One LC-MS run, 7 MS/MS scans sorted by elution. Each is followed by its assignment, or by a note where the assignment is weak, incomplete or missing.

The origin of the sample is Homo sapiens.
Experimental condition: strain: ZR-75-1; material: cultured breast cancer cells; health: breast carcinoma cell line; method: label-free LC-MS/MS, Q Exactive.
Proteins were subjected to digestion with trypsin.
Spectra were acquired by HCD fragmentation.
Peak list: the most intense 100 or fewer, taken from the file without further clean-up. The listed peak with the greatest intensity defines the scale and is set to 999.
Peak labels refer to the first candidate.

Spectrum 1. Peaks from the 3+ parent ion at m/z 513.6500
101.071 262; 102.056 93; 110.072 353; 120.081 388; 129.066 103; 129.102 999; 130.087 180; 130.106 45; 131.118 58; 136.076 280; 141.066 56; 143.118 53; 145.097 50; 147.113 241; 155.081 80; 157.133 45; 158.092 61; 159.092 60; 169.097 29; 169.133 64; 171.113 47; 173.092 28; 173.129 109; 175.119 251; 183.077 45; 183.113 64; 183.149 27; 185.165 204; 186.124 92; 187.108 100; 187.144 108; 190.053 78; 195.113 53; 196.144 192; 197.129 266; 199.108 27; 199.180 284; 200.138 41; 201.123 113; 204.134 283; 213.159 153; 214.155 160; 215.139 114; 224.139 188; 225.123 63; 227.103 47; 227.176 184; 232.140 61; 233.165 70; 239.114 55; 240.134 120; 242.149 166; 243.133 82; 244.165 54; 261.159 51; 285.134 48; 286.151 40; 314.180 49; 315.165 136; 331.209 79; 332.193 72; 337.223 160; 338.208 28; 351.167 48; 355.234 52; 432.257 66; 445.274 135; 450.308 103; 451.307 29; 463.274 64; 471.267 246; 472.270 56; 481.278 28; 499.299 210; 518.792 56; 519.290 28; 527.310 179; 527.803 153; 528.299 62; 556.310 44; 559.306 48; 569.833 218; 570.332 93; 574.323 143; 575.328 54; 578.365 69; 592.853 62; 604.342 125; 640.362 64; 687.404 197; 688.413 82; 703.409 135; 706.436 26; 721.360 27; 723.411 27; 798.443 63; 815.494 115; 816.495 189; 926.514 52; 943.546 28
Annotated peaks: 147.113 y1, 204.134 y2, 332.193 y3, 445.274 y4, 574.323 y5, 687.404 y6, 815.494 y7, 592.853 y10^2, 242.149 b2, 355.234 b3, 129.102 y1-18, 130.087 y1-17, 186.124 y2-18, 187.108 y2-17, 314.180 y3-18, 315.165 y3-17, 556.310 y5-18, 463.274 y8-18^2, 527.310 y9-18^2, 527.803 y9-17^2, 224.139 b2-18, 225.123 b2-17, 337.223 b3-18, 338.208 b3-17, 450.308 b4-18, 578.365 b5-18, 101.071 a1, 214.155 a2, 102.056 immonium E, 130.106 y1-18+i, 451.307 b4-18+i, 575.328 y5+i, 688.413 y6+i
Peptide: QLLIQQKLELQGK (0.90)
Monoisotopic mass: 1537.9192 Da | From protein: Early endosome antigen 1 (EEA1, Q15075)

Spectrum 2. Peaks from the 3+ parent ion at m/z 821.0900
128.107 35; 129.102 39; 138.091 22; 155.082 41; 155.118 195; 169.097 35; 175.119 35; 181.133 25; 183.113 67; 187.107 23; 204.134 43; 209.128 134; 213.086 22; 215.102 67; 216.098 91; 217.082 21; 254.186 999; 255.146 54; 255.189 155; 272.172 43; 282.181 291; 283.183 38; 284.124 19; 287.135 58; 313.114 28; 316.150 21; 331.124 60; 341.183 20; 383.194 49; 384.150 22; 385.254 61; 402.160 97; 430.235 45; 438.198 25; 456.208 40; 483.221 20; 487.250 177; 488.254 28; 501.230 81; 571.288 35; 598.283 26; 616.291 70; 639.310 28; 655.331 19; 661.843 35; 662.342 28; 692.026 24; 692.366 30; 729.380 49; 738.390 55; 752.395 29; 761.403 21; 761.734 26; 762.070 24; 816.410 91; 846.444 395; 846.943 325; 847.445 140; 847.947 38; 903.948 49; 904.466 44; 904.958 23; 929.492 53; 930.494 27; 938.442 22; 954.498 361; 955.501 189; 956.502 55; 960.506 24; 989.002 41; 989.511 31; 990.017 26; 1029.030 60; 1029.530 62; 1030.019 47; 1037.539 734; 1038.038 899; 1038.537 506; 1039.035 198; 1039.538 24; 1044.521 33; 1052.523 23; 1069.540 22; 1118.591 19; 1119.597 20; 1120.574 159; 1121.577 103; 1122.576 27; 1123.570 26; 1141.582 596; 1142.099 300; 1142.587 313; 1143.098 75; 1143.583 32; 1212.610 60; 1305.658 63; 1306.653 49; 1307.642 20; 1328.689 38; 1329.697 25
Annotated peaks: 175.119 y1, 272.172 y2, 385.254 y3, 954.498 y8, 661.843 y11^2, 846.444 y15^2, 903.948 y16^2, 960.506 y17^2, 989.002 y18^2, 1037.539 y19^2, 692.026 y19^3, 255.146 y2-17, 1305.658 y11-17, 1029.030 y19-17^2, 383.194 int PGLD, 662.342 y11^2+i, 692.366 y19^3+i, 846.943 y15^2+i, 847.445 y15^2+2i, 847.947 y15^2+3i, 955.501 y8+i, 956.502 y8+2i, 989.511 y18^2+i, 990.017 y18^2+2i, 1029.530 y19-17^2+i, 1038.038 y19^2+i, 1038.537 y19^2+2i, 1039.035 y19^2+3i, 1306.653 y11-17+i
Peptide: [Acetyl]-M[Oxidation]VVPGLDGAQIPRDPSQQELPR (0.99)
Monoisotopic mass: 2460.2431 Da | From protein: Fatty acid synthase (FASN, P49327)

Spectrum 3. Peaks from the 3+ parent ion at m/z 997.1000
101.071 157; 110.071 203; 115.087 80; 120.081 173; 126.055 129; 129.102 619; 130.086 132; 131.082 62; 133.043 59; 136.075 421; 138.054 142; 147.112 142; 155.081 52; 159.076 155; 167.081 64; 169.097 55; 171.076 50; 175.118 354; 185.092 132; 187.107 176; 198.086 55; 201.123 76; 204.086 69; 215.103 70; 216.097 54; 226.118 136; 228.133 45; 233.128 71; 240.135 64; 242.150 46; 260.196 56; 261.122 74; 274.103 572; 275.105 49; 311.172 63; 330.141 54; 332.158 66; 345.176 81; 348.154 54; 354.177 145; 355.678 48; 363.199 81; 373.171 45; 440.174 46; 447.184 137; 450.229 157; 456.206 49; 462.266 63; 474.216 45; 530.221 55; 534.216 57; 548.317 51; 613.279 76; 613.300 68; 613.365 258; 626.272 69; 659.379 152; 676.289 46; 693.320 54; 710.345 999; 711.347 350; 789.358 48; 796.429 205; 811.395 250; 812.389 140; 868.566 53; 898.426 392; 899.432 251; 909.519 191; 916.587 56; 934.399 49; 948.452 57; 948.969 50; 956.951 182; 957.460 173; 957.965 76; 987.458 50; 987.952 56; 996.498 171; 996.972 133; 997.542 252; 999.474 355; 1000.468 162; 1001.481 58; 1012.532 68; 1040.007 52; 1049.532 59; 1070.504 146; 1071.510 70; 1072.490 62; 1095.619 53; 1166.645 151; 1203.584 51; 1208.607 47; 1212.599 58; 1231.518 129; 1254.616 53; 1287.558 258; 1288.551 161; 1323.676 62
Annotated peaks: 175.118 y1, 363.199 y3, 450.229 y4, 613.300 y5, 710.345 y6, 355.678 y6^2, 811.395 y7, 898.426 y8, 999.474 y9, 1070.504 y10, 1287.558 y12, 159.076 b2, 274.103 b3, 373.171 b4, 474.216 b5, 693.320 y6-17, 456.206 b5-18, 131.082 a2, 345.176 a4, 330.141 int QNS, 332.158 int PYA, 348.154 int SPY, 447.184 int PYAD, 676.289 int PYADTQ, 101.071 immonium Q, 133.043 immonium C(cam), 136.075 immonium Y, 275.105 b3+i, 711.347 y6+i, 899.432 y8+i, 1071.510 y10+i, 1288.551 y12+i
Peptide: SADVTTSPYADTQNSYGC[Carbamidomethyl]ATSTPYSTSR selected as M+1 (0.90)
Monoisotopic mass: 2987.2727 Da | From protein: Hamartin (TSC1, Q92574)

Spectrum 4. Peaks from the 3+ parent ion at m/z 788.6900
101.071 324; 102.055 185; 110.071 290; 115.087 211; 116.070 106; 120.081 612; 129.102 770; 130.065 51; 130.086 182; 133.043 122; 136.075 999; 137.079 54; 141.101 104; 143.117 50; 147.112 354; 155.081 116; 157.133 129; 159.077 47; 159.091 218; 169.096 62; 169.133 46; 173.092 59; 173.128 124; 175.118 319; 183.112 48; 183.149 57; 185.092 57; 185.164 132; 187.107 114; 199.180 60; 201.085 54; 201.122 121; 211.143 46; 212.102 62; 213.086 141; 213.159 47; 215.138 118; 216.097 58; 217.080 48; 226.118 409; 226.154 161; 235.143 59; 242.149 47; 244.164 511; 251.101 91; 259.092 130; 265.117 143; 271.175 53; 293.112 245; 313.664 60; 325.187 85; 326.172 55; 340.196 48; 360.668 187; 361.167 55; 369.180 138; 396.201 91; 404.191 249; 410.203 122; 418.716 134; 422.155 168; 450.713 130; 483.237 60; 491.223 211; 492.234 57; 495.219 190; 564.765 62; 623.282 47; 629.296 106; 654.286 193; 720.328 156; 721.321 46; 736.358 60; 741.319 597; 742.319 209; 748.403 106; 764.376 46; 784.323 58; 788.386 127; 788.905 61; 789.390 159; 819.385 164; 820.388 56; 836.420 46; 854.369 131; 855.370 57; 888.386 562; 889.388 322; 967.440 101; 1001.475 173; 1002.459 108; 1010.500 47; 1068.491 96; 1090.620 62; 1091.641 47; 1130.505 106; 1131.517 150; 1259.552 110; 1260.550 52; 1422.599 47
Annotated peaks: 147.112 y1, 244.164 y2, 404.191 y3, 491.223 y4, 654.286 y5, 741.319 y6, 888.386 y7, 1001.475 y8, 1130.505 y9, 1259.552 y10, 1422.599 y11, 129.102 y1-18, 130.086 y1-17, 226.154 y2-18, 492.234 y8-18^2, 325.187 int PQV, 422.155 int YEE, 101.071 immonium Q, 102.055 immonium E, 120.081 immonium F, 133.043 immonium C(cam), 136.075 immonium Y, 137.079 immonium Y+i, 742.319 y6+i, 889.388 y7+i, 1260.550 y10+i
Peptide: [Acetyl]-M[Oxidation]QKGDPQVYEELFSYSC[Carbamidomethyl]PK (0.99)
Monoisotopic mass: 2363.0450 Da | From protein: Eukaryotic translation initiation factor 3 subunit L (EIF3L, Q9Y262)

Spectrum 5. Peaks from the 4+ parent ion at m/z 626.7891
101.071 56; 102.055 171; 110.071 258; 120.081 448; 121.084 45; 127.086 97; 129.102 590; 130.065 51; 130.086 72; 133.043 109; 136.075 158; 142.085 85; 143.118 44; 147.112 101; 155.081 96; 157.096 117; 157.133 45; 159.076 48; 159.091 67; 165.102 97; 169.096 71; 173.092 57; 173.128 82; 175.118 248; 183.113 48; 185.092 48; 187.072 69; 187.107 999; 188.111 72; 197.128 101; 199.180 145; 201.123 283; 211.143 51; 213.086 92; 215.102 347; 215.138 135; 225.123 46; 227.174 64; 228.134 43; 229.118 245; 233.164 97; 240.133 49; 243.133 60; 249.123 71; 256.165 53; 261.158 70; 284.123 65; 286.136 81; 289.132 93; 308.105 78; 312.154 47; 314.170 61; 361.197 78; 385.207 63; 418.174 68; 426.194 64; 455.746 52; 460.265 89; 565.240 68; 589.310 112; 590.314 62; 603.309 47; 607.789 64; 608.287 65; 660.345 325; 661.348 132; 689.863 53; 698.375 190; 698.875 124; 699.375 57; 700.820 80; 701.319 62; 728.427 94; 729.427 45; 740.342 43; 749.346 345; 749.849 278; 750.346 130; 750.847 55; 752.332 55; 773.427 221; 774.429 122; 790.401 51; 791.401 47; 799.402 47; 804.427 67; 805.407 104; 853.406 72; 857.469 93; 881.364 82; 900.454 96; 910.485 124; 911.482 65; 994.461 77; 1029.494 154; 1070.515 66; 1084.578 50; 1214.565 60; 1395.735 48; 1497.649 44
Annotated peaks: 175.118 y1, 361.197 y2, 460.265 y3, 589.310 y4, 660.345 y5, 773.427 y6, 910.485 y7, 455.746 y7^2, 1070.515 y8, 1214.565 y10, 607.789 y10^2, 700.820 y12^2, 749.346 y13^2, 215.102 b2, 314.170 b3, 740.342 y13-18^2, 187.107 a2, 284.123 int EPG, 418.174 int C[Carbamidomethyl]KE, 565.240 int EFC[Carbamidomethyl]K, 102.055 immonium E, 110.071 immonium H, 120.081 immonium F, 133.043 immonium C(cam), 159.091 immonium W, 121.084 immonium F+i, 188.111 a2+i, 590.314 y4+i, 608.287 y10^2+i, 661.348 y5+i, 701.319 y12^2+i, 749.849 y13^2+i, 750.346 y13^2+2i, 750.847 y13^2+3i, 774.429 y6+i, 911.482 y7+i
Peptide: DVVEFC[Carbamidomethyl]KEPGEGSC[Carbamidomethyl]HLAEVWR (0.99)
Monoisotopic mass: 2503.1260 Da | From protein: Apoptosis-stimulating of p53 protein 1 (PPP1R13B, Q96KQ4)

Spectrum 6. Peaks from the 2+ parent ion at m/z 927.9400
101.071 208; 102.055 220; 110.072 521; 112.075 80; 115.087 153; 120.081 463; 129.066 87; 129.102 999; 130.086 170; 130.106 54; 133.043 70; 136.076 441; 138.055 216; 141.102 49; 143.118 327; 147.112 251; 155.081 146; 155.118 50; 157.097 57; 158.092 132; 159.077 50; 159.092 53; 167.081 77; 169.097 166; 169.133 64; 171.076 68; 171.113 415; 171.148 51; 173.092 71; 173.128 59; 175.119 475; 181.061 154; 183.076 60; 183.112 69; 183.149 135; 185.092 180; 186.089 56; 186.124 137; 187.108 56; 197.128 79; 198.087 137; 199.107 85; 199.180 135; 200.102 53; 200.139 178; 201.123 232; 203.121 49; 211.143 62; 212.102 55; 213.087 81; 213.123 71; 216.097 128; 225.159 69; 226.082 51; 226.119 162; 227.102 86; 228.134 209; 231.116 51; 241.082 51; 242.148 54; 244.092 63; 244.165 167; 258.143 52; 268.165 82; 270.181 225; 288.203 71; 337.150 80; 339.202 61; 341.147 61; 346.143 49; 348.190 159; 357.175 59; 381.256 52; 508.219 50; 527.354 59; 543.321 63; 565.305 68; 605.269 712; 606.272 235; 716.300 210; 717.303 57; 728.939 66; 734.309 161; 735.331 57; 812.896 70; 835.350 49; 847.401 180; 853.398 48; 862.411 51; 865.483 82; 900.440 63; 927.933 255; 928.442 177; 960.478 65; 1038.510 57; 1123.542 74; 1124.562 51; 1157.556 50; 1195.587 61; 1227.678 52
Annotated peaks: 147.112 y1, 348.190 y4, 508.219 y5, 605.269 y6, 734.309 y7, 847.401 y8, 960.478 y9, 1123.542 y10, 171.113 b2, 270.181 b3, 129.102 y1-18, 130.086 y1-17, 186.124 y2-18, 187.108 y2-17, 716.300 y7-18, 143.118 a2, 346.143 int VMD, 101.071 immonium Q, 102.055 immonium E, 133.043 immonium C(cam), 136.076 immonium Y, 130.106 y1-18+i, 606.272 y6+i, 717.303 y7-18+i
Peptide: AVVMDSQYLIEPC[Carbamidomethyl]GSGK selected as M+1 (0.80); else AVVMDSQ[Deamidated]YLIEPC[Carbamidomethyl]GSGK (0.10)
Deamidation and a 13C precursor both add about 1 Da.
From protein: StAR-related lipid transfer protein 13 (STARD13, Q9Y3M8)

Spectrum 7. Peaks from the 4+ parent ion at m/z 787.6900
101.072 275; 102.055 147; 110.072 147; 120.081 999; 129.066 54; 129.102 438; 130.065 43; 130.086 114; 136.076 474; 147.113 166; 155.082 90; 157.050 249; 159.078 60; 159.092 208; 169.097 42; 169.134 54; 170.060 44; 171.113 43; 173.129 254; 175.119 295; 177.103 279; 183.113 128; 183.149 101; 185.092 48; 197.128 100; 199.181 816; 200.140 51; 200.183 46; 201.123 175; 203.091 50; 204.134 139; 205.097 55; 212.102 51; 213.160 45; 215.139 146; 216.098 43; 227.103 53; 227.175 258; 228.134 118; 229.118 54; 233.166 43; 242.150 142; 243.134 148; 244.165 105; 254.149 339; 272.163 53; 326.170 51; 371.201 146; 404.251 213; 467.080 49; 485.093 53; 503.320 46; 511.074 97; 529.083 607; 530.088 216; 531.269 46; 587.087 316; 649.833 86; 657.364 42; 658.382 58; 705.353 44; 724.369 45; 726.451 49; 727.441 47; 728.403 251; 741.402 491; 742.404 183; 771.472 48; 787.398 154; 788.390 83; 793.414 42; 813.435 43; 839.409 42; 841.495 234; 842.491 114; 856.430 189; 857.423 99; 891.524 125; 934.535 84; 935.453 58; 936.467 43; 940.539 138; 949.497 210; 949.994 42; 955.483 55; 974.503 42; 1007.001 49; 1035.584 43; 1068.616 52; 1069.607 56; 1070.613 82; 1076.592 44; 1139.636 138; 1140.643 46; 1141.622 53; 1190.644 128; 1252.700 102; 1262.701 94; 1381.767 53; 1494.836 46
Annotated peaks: 147.113 y1, 244.165 y2, 657.364 y5, 728.403 y6, 841.495 y7, 940.539 y8, 1068.616 y9, 1139.636 y10, 1381.767 y12, 1494.836 y13, 974.503 y26^3, 227.175 b2, 649.833 b12^2, 129.102 y1-18, 130.086 y1-17, 199.181 a2, 101.072 immonium Q, 102.055 immonium E, 200.183 a2+i, 842.491 y7+i, 1140.643 y10+i
Peptide: LLSAAC[Carbamidomethyl]RLQLN[Deamidated]GNLQLELAQVLAQERPK (0.65); else LLSAAC[Carbamidomethyl]RLQLNGN[Deamidated]LQLELAQVLAQERPK (0.10)
The site of the modification is ambiguous.